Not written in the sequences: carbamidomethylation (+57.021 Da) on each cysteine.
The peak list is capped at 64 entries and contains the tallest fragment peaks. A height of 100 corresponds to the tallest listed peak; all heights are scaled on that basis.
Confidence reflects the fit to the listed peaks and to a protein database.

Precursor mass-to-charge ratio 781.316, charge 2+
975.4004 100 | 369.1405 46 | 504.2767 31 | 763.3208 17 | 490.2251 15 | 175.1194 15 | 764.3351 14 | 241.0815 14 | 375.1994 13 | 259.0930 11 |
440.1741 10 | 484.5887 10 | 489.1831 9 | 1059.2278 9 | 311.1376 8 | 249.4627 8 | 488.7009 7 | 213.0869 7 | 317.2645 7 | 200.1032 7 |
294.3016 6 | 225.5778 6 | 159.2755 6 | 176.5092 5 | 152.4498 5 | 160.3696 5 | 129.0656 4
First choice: EEQAEPDGTDDAER
P(correct): 0.90
Modified residues: none | Molecular formula: C60H92N18O31 | Calculated mass: 1560.6176 Da | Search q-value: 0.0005 | Stretches of unproven order: Q3-E5, P6-D7, G8-D10, A12-E13
What each peak is:
* 175.1194 = y1 +R
* 375.1994 = y3 +AE
* 490.2251 = y4 +D
* 763.3208 = y7 +GTD
* 975.4004 = y9 +PD
* 259.0930 = b2 +EE
* 241.0815 = b2-18
* 369.1405 = b3-18
* 440.1741 = b4-18
* 200.1032 = internal-QA
* 213.0869 = internal-PD

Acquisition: Cleaved with trypsin. Fragmentation by HCD.